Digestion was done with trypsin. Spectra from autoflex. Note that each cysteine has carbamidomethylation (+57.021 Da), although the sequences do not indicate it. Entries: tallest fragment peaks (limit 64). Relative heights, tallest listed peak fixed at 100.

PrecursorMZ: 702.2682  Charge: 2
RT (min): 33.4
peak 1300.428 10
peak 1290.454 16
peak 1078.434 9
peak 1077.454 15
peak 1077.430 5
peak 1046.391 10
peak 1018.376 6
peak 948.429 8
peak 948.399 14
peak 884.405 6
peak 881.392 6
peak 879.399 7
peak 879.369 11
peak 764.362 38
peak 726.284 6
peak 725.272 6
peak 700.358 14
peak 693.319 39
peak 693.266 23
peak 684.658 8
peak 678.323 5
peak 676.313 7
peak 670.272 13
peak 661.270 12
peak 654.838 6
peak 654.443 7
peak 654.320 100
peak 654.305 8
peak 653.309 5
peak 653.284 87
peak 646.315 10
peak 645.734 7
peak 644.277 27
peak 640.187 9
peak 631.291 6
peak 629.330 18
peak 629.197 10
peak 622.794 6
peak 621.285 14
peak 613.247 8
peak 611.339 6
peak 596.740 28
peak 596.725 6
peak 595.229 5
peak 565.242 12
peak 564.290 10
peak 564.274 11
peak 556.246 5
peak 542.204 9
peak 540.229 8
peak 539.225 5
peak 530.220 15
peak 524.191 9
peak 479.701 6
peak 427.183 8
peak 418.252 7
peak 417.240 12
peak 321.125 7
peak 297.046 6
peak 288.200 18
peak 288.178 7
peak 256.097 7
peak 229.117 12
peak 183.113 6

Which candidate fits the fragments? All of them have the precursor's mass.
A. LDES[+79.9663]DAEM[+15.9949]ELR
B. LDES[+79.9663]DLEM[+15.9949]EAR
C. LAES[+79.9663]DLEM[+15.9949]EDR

Candidate A.

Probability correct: 0.99
Ions assigned:
229.117,b2
288.200,y2
297.046,internal ES[+79.9663]
417.240,y3
427.183,b4-H3PO4
539.225,y9-H3PO4++
542.204,b5-H3PO4
564.274,y4
596.740,y10-H3PO4++
613.247,b6-H3PO4
640.187,b5
645.734,y10++
653.284,parent-H3PO4++
670.272,parent-CH4SO++
693.266,parent-H2O++
693.319,y5
700.358,y6-CH4SO
764.362,y6
879.399,y7
948.399,y8-H3PO4
1018.376,b9-H3PO4
1046.391,y8
1077.454,y9-H3PO4
1290.454,y10